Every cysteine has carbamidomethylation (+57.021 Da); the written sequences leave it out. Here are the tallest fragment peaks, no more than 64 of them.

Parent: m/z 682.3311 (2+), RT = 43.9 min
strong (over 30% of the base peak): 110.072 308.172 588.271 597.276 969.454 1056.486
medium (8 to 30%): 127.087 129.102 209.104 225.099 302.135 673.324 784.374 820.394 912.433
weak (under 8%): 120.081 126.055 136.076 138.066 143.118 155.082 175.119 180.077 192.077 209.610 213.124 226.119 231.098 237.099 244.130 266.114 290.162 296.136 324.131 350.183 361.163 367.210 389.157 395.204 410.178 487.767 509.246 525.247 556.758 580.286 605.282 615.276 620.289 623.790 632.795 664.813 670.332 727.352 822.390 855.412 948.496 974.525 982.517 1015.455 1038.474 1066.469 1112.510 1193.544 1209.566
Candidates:
- VAHSGGAGGGAYGFR (confidence 99%)
Modifications: none
Monoisotopic mass: 1362.6429 Da
Mass error: +3.5 ppm
Cleavages seen: 11 of 14
Protein match: Keratin, type II cytoskeletal 3 (KRT3, P12035)
Taxon: Homo sapiens
Precursor neutral mass: 1362.648 Da
Stretches of unproven order: G10-A11, Y12-F14
Annotated peaks:
mz,ion
110.072,immonium H
120.081,immonium F
136.076,immonium Y
143.118,a2
175.119,y1
209.104,internal AH
225.099,internal HS
290.162,b3-18
296.136,internal AHS
308.172,b3
367.210,a4
395.204,b4
509.246,b6
525.247,y4-17
580.286,b7
588.271,y13-18^2+
597.276,y13^2+
623.790,y14-18^2+
632.795,y14^2+
670.332,y6
673.324,p-18^2+
727.352,y7
784.374,y8
822.390,b11
855.412,y9
912.433,y10
969.454,y11
1038.474,y12-18
1056.486,y12
1193.544,y13

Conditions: The sample material stems from Homo sapiens. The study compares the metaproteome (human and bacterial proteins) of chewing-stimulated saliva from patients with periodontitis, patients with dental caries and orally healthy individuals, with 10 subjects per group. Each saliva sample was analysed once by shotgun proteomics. Sample details: material: stimulated saliva; extract: LysC and trypsin digest; method: nano-LC C18 reversed phase, Q Exactive HF, top12 DDA HCD. Ions fragmented via HCD.